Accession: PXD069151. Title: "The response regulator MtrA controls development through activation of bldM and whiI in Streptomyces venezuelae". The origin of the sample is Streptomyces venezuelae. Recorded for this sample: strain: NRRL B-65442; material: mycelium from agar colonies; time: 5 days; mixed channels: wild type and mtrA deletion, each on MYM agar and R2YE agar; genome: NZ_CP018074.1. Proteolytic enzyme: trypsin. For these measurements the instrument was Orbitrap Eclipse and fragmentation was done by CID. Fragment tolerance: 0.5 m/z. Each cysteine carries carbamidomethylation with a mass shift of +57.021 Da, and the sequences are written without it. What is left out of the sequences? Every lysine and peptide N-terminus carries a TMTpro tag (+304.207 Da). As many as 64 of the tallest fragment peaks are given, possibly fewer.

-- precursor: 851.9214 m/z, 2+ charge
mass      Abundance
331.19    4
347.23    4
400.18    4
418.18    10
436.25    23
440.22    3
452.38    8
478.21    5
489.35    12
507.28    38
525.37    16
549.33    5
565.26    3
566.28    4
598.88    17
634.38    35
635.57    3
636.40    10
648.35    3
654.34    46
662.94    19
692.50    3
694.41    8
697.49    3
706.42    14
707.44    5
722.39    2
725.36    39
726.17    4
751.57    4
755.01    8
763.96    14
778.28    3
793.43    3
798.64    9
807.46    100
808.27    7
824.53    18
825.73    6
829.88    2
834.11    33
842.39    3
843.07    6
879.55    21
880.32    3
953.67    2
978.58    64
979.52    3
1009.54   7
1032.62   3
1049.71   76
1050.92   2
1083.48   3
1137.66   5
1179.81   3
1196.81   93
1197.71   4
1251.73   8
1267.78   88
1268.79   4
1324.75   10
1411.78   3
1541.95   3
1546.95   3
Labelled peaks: 436.25 is y5, 507.28 is y6, 654.34 is y7, 725.36 is y8, 824.53 is y9, 1009.54 is y11, 1137.66 is y12, 1251.73 is y13, 452.38 is b1, 566.28 is b2, 694.41 is b3, 751.57 is b4, 879.55 is b5, 978.58 is b6, 1049.71 is b7, 1196.81 is b8, 1267.78 is b9, 1324.75 is b10, 1411.78 is b11, 418.18 is y5-H2O, 489.35 is y6-H2O, 636.40 is y7-H2O, 549.33 is b2-NH3, 1032.62 is b7-NH3, 1179.81 is b8-NH3, 843.07 is prec-H2O++, 726.17 is y8 isotope, 979.52 is b6 isotope, 1197.71 is b8 isotope, 1268.79 is b9 isotope
Candidate: FNQGQVAFAGSDSA [0.99]
Modifications: only the fixed ones; Formula: C68[13C]7H112N18[15N]2O25; Calculated monoisotopic mass: 1701.8283 Da; Bonds covered: 11 of 13; From protein: Phosphate-binding protein (pstS, A0A5P2ATI4); Residues: 104-117; Protein's organism: Streptomyces venezuelae; Observed mass: 1701.828 Da; Cleavage: one end was not made by the enzyme; Residues the ladder does not order: D12-A14